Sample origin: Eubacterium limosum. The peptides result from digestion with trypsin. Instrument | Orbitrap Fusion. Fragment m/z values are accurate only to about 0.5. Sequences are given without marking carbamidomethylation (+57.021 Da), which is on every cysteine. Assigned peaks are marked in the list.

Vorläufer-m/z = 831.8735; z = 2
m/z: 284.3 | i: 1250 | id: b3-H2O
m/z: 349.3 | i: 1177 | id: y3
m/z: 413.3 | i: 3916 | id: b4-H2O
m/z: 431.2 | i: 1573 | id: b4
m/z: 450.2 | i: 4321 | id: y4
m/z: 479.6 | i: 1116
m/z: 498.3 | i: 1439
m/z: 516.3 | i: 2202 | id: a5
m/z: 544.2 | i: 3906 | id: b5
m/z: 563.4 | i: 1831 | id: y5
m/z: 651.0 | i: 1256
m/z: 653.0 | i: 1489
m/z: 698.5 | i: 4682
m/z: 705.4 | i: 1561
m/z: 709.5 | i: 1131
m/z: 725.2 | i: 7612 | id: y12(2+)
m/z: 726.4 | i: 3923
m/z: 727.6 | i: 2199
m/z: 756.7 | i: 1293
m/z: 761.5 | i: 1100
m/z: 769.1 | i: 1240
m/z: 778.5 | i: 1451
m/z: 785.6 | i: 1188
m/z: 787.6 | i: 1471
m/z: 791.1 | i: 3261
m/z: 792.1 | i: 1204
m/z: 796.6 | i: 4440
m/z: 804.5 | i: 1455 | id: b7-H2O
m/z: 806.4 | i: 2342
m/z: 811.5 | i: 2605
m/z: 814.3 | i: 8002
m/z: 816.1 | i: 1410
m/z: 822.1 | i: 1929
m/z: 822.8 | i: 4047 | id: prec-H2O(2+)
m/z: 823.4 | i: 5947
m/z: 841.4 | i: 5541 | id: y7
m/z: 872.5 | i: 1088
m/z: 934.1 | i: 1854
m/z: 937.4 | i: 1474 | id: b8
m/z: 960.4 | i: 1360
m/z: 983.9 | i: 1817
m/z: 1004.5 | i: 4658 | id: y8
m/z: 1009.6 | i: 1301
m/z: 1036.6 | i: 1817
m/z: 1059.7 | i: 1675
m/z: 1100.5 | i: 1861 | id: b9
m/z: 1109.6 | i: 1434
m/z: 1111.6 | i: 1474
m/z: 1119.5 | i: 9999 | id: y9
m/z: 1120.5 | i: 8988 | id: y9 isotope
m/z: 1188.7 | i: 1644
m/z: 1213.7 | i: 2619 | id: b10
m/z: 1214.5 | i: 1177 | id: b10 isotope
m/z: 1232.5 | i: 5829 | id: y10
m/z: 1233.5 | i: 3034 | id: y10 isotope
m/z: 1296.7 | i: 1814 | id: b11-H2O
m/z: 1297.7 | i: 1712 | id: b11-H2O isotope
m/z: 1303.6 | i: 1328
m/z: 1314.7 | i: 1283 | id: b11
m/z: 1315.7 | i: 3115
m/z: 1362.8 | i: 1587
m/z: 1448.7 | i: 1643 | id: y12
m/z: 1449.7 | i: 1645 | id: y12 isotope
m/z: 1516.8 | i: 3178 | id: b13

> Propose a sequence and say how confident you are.
DVSELDYDYLTSDK (firm, 99%)

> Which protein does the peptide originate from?
Diaminopropionate ammonia-lyase (dpaL, A0ABT5UMM7), residues 94 to 107 (other genes whose proteins hold it: 1).

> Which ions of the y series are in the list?
y3, y4, y5, y7, y8, y9, y10 and y12.

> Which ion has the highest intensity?
The ion observed at m/z 1119.5 is y9. It represents the last 9 residues (DYDYLTSDK), charge 1+.

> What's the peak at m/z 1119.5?
m/z 1119.5 is labelled y9, which refers to the last 9 residues (DYDYLTSDK), charge 1+.